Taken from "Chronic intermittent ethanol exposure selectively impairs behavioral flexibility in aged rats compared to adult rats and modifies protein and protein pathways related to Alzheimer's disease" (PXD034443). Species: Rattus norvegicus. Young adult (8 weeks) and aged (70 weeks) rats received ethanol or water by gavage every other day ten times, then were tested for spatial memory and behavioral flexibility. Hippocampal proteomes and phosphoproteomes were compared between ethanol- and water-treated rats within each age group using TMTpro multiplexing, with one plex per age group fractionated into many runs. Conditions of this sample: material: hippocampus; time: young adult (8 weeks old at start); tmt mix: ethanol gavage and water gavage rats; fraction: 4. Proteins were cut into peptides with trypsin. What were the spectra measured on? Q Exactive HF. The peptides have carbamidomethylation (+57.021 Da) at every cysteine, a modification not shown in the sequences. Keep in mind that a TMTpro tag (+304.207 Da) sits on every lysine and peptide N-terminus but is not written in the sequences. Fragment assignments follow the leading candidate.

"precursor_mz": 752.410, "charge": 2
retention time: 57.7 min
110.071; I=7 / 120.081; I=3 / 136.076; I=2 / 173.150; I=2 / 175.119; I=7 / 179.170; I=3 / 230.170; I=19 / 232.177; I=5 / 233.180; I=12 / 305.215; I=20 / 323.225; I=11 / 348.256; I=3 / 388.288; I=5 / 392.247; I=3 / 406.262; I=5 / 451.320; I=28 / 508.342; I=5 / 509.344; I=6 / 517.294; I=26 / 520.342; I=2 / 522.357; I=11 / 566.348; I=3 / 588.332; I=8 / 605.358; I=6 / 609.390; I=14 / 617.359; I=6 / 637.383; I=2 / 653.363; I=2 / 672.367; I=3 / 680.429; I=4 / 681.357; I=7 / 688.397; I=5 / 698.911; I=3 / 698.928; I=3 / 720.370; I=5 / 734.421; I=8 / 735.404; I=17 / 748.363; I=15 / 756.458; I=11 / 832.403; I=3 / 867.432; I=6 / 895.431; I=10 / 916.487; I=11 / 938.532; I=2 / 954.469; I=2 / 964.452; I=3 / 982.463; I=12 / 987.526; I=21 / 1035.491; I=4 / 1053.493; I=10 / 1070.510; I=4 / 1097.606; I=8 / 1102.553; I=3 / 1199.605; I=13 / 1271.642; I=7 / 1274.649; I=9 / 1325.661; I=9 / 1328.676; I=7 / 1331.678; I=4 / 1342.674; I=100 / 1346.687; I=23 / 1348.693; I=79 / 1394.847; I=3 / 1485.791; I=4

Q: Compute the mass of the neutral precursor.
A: It is 1502.805 Da, since (m/z − 1.00728) × 2 gives that value.

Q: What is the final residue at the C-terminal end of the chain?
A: The residue is lysine (K).

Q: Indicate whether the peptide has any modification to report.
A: None to report.

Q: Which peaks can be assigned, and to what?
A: 451.320 y1 | 522.357 y2 | 609.390 y3 | 756.458 y4 | 916.487 y5 | 987.526 y6 | 1102.553 y7 | 517.294 b2 | 588.332 b3 | 748.363 b4 | 895.431 b5 | 982.463 b6 | 1053.493 b7 | 964.452 b6-H2O | 1035.491 b7-H2O | 720.370 a4 | 867.432 a5 | 954.469 a6 | 120.081 F immonium | 305.215 intact tag

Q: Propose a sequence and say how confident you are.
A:
#1 PDACFSAK (99%)

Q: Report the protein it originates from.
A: Non-selective voltage-gated ion channel VDAC1 (Vdac1, Q9Z2L0), residues 229 to 236.

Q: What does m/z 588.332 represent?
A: The peak at m/z 588.332 comes from b3, that is, the first 3 residues (PDA), charge 1+.

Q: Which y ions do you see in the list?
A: y1, y2, y3, y4, y5, y6 and y7.

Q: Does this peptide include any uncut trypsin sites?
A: No, none.